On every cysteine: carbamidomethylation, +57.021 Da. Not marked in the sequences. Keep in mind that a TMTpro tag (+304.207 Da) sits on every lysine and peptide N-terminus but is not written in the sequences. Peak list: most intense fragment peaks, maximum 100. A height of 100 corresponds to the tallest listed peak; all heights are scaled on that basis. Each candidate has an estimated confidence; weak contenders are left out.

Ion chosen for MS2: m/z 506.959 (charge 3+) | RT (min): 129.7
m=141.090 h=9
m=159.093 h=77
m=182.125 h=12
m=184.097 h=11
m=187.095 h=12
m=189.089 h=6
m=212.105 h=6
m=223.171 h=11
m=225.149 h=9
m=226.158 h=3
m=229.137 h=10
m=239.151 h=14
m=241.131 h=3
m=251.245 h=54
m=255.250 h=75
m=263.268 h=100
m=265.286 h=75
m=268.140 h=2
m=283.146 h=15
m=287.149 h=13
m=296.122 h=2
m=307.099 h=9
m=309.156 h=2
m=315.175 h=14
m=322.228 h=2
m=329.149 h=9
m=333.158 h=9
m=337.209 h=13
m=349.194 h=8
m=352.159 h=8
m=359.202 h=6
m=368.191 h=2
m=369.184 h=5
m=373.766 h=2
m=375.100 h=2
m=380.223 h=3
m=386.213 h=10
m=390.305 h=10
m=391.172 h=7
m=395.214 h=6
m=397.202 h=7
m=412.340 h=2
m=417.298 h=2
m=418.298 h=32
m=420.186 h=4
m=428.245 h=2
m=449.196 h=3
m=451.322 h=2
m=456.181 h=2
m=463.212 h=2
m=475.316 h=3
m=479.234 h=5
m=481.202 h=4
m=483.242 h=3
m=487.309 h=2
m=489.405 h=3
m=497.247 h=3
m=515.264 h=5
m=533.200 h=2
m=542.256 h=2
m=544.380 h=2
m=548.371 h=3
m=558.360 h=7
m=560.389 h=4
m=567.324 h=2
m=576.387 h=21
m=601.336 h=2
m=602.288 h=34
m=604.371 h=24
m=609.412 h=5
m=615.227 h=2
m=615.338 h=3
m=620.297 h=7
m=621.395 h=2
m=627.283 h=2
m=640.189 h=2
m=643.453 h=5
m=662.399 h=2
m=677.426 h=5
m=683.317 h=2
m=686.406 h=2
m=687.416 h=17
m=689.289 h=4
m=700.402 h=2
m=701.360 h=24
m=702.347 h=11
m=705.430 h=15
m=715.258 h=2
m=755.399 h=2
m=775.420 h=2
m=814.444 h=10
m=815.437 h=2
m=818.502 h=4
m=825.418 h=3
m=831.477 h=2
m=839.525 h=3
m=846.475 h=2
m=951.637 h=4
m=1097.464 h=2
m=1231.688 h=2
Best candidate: LWTLVSEQT[Dehydrated]R
Chance of being right: 0.85
Competing matches: anything else (confidence 0.15)
Molecular formula: C63[13C]7H112N16[15N]2O19
Calculated mass: 1517.8527 Da
Cleavages seen: 7 of 9
Order taken from the database: Q8-R10
Fragment assignments:
159.09: imm. W
241.13: y2-NH3
369.18: y3-NH3
386.21: y3
390.31: a1
418.30: b1
497.25: y4-H2O
515.26: y4
576.39: a2
602.29: y5
604.37: b2
677.43: a3
687.42: b3-H2O
701.36: y6
705.43: b3
814.44: y7
818.50: b4

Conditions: The sample was sourced from Cricetulus griseus. Sample details: run type: fraction series; strain: CHO-K1 GS; material: cells; extract: tryptic peptides, high pH reversed-phase fraction; fraction: fraction 4. The sample was digested using trypsin. Which instrument? timsTOF Pro.